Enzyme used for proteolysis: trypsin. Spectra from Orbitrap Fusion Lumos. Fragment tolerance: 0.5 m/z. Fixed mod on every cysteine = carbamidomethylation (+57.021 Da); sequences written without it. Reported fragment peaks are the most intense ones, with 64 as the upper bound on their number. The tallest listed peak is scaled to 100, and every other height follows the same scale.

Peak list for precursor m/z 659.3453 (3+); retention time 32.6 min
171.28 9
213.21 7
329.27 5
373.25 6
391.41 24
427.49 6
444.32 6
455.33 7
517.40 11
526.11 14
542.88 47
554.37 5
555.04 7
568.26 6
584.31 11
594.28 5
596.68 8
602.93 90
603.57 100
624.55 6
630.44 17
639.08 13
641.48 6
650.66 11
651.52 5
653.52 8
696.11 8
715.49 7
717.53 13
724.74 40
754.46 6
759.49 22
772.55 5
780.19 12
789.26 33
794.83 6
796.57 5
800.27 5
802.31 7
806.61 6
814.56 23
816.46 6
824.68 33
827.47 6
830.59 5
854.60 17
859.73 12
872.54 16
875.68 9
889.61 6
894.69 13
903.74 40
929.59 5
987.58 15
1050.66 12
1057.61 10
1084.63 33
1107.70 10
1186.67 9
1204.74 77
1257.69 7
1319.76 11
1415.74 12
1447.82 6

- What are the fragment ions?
  391.41 y3 +PFK | 717.53 y6 +LNV | 854.60 y7 +H | 1050.66 y9 +PV | 526.11 y9++ | 1107.70 y10 +G | 554.37 y10++ | 1204.74 y11 +P | 602.93 y11++ | 1319.76 y12 +D | 696.11 y13++ +A | 1447.82 y14 +G | 724.74 y14++ | 789.26 y15++ +E | 824.68 y16++ +A | 903.74 y18++ +GT | 171.28 b2 +AV | 329.27 b4 +GT | 772.55 b9 | 630.44 b14++ | 373.25 y3-H2O | 715.49 y14-H2O++ | 780.19 y15-H2O++ | 894.69 y18-H2O++ | 568.26 b7-H2O | 754.46 b9-H2O | 653.52 prec-H2O+++

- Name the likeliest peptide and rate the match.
  AVGTAEGADPGPVHLNVPFK
Assignment confidence: 99%

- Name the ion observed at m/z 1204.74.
  The peak at m/z 1204.74 is the ion y11, which here means the last 11 residues (PGPVHLNVPFK), charge 1+.

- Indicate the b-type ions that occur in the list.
  b2, b4, b9 and b14.

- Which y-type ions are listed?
  y3, y6, y7, y9, y10, y11, y12, y13, y14, y15, y16 and y18.

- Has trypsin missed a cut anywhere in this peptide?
  Missed cleavages: none.